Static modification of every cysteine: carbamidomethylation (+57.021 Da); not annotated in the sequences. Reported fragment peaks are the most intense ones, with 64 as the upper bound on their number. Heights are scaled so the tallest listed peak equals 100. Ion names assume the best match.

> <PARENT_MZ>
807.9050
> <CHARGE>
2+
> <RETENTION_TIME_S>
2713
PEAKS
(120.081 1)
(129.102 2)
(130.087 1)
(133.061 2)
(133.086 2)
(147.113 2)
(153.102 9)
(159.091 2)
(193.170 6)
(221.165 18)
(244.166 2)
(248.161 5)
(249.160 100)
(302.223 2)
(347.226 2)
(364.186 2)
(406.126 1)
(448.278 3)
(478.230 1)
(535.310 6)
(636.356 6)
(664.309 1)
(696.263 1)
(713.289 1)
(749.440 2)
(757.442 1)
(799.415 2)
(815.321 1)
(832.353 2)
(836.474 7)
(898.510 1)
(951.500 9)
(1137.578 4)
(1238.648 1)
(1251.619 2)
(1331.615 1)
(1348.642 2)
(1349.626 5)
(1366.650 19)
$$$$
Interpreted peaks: nothing assigned
Likeliest peptide: unknown

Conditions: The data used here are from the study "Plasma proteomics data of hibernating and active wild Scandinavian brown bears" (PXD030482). Source organism: Ursus arctos arctos. Recorded for this sample: material: blood plasma (EDTA); extract: 50K MWCO filter permeate. Proteins were digested with trypsin. How were the spectra acquired? On Q Exactive HF, using HCD.